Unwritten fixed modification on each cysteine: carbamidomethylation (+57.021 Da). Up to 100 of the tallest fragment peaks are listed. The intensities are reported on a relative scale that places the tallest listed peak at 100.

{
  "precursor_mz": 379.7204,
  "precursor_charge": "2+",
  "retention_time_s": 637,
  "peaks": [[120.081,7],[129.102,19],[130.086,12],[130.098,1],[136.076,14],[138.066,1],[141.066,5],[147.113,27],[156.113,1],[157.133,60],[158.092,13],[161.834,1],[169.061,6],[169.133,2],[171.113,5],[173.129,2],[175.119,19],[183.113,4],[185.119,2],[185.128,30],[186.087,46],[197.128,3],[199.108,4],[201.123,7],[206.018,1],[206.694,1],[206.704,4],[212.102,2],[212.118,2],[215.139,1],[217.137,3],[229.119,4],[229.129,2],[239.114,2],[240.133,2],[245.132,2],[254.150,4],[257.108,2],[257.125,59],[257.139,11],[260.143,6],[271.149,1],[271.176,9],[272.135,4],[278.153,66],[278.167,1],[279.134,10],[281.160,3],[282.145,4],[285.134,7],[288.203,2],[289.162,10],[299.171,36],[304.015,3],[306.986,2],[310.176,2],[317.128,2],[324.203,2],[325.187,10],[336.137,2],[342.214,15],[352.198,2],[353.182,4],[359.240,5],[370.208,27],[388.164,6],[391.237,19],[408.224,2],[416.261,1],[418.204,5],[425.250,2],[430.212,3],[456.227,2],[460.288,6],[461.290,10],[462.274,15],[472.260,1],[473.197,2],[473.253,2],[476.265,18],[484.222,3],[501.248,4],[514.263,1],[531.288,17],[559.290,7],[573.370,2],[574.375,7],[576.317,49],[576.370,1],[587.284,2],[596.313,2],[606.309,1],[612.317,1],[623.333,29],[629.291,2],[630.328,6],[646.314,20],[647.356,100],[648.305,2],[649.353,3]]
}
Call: no peptide assigned

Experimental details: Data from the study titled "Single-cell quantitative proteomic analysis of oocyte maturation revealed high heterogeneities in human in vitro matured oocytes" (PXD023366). The sample was obtained from Homo sapiens. Sample conditions: material: oocyte (single cell); time: metaphase II; treatment: in vitro maturation. The proteins underwent trypsin digestion. The instrument in this experiment was Q Exactive HF; ions were fragmented by HCD.